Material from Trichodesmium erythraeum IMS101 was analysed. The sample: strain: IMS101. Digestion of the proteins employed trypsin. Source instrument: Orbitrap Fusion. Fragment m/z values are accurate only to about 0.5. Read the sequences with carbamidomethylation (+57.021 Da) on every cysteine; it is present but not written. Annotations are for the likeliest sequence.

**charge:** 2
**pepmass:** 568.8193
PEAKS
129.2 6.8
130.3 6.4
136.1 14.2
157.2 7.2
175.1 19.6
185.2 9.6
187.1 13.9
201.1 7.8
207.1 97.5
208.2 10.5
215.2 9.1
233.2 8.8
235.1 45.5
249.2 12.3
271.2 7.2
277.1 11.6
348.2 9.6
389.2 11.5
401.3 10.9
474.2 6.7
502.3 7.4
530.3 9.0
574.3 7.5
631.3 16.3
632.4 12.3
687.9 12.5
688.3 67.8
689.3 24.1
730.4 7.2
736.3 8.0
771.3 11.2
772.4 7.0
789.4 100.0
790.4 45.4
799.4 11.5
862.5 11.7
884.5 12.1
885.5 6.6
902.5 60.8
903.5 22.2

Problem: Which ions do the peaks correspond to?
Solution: 175.1 is y1 +R | 401.3 is y3 +IL | 530.3 is y4 +E | 631.3 is y5 +T | 688.3 is y6 +G | 789.4 is y7 +T | 902.5 is y8 +L | 235.1 is b2 +SF | 348.2 is b3 +L | 736.3 is b7 | 157.2 is y1-H2O | 271.2 is y2-NH3 | 771.3 is y7-H2O | 884.5 is y8-H2O | 207.1 is a2 | 689.3 is y6 13C | 790.4 is y7 13C | 903.5 is y8 13C

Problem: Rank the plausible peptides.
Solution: SFLTGTEILR 99%

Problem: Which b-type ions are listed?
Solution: b2, b3 and b7.